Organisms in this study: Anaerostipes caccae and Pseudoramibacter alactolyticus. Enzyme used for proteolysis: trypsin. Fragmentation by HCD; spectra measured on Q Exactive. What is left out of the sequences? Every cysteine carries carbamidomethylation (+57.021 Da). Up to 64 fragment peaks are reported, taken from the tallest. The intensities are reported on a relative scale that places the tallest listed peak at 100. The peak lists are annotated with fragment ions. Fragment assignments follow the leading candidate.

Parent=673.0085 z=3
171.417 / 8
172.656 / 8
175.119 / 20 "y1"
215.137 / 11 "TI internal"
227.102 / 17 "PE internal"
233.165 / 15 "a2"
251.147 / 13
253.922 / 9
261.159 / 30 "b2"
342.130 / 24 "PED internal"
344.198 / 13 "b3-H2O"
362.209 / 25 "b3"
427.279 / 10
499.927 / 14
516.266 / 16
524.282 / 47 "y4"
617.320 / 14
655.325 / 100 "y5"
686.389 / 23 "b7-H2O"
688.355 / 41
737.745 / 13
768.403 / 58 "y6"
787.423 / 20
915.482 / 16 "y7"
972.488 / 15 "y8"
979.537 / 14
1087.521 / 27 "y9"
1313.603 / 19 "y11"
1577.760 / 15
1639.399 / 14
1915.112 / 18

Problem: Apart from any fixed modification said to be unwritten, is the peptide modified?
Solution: Negative.

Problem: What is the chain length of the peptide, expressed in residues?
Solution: A total of 18 residues.

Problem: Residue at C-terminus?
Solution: R = arginine.

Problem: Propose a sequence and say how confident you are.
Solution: IFTIASAPEDGFLMFTTR, near certain